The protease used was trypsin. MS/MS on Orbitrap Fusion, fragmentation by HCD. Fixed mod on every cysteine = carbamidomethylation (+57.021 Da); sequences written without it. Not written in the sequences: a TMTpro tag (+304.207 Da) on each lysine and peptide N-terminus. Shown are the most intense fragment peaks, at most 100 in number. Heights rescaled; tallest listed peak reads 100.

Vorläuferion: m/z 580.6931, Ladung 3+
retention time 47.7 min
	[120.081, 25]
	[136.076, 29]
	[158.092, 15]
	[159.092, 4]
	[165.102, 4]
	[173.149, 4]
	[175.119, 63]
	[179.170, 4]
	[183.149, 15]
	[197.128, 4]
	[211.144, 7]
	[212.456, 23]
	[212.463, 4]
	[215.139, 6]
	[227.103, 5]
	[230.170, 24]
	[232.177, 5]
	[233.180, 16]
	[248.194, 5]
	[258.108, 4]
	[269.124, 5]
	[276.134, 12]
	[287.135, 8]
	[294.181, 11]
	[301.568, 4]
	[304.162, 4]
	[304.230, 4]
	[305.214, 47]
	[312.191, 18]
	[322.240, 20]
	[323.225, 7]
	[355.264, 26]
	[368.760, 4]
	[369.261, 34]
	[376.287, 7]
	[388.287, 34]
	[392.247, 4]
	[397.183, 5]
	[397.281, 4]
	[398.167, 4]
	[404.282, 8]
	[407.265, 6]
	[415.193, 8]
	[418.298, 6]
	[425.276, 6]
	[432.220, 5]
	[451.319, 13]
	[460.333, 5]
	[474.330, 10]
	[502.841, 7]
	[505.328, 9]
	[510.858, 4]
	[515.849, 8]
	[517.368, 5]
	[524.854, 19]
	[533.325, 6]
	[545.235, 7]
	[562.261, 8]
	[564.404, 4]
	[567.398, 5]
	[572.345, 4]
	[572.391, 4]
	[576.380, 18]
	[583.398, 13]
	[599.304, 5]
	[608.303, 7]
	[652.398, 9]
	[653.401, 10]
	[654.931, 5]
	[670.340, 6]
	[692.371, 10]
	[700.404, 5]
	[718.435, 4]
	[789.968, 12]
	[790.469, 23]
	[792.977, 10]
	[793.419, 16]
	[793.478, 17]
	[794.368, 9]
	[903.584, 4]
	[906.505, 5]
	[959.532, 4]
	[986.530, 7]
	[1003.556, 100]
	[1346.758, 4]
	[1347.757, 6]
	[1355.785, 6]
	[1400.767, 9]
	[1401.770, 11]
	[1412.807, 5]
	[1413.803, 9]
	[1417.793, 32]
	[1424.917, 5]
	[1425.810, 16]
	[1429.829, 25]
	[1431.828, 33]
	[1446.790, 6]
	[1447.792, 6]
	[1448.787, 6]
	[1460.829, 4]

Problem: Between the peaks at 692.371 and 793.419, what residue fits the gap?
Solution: The peaks are 101.048 apart, matching threonine (T) with residue mass 101.048.

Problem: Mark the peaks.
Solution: 175.119 -> y1 +R | 304.162 -> y2 +E | 432.220 -> y3 +Q | 692.371 -> y5 +IF | 793.419 -> y6 +T | 906.505 -> y7 +I | 1003.556 -> y8 +P | 369.261 -> b1 2+ +K | 474.330 -> b3 2+ +PI | 524.854 -> b4 2+ +T | 654.931 -> b6 2+ +IF | 158.092 -> y1-NH3 | 287.135 -> y2-NH3 | 415.193 -> y3-NH3 | 562.261 -> y4-NH3 | 986.530 -> y8-NH3 | 515.849 -> b4-H2O 2+ | 572.391 -> b5-H2O 2+ | 294.181 -> internal PIT-H2O | 312.191 -> internal PIT | 425.276 -> internal PITI | 572.345 -> internal PITIF | 700.404 -> internal PITIFQ | 120.081 -> imm F | 305.214 -> whole tag

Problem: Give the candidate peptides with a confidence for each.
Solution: KPITIFQER, almost certain, 99%

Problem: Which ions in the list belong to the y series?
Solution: y1, y2, y3, y5, y6, y7 and y8.

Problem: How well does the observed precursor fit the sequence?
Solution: The m/z should be 580.6936 in theory, so the error is -0.9 ppm.

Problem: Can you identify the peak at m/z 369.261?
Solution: The peak at m/z 369.261 belongs to b1 2+, i.e. the first residue (K), charge 2+.

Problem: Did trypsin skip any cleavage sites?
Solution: It has none.